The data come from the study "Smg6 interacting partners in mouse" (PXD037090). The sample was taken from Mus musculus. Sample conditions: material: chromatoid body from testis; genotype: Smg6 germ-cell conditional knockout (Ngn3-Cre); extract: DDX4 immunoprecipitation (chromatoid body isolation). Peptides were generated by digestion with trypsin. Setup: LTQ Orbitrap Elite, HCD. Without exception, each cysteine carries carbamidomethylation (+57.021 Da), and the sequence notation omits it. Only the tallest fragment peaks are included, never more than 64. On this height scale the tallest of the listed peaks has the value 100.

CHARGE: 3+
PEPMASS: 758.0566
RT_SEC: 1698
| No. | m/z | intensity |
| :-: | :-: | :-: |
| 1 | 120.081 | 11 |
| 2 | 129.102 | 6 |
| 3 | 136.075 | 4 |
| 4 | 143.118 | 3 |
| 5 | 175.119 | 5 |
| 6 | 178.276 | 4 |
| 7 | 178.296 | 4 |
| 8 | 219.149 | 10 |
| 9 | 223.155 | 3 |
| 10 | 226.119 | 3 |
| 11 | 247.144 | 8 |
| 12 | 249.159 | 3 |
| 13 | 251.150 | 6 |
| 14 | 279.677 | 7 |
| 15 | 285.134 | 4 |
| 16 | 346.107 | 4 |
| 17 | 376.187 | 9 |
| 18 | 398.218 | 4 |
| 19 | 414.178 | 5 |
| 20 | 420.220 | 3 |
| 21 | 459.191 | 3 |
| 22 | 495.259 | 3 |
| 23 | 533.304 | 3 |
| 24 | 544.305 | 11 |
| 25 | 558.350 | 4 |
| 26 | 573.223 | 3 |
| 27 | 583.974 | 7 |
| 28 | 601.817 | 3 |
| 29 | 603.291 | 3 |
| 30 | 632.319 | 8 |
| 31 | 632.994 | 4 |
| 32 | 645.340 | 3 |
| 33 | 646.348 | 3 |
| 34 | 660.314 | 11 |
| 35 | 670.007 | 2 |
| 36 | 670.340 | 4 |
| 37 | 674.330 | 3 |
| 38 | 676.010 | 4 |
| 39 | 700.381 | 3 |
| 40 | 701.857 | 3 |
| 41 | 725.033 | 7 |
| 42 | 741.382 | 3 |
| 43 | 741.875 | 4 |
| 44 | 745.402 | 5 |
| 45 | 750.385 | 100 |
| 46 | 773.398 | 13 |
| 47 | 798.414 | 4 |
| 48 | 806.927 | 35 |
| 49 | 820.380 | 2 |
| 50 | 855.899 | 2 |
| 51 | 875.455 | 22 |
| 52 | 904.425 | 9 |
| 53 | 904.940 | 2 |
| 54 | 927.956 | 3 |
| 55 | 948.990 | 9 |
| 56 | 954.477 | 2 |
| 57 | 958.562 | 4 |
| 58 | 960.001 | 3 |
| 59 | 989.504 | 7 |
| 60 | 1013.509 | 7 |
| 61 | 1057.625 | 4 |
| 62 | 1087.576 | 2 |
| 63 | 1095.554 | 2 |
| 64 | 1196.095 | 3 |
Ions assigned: 175.119 is y_1, 558.350 is y_4, 279.677 is y_4^2, 544.305 is y_9^2, 601.817 is y_10^2, 701.857 is y_12^2, 750.385 is y_13^2, 806.927 is y_14^2, 875.455 is y_15^2, 948.990 is y_16^2, 632.994 is y_16^3, 1013.509 is y_17^2, 676.010 is y_17^3, 725.033 is y_18^3, 247.144 is b_2, 376.187 is b_3, 660.314 is b_5, 773.398 is b_6, 741.382 is y_13-H2O^2, 741.875 is y_13-NH3^2, 798.414 is y_14-NH3^2, 219.149 is a_2, 632.319 is a_5, 745.402 is a_6, 223.155 is HL-CO internal, 251.150 is HL internal, 285.134 is FH internal, 398.218 is FHL internal, 414.178 is EFH internal, 120.081 is imm(F)
Proposed sequence: VFEFHLPAEDMAVIDRLNR (prob. 99%)
Mods: none
Molecular formula: C102H158N28O29S
Mass error: +0.4 ppm
Share of listed intensity explained: 73%
Bonds covered: 11 of 18
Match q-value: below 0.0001
From protein: Aldo-keto reductase family 1, member C-like (Akr1cl, Q3UXL1)
Position in protein: 282-300
Organism: Mus musculus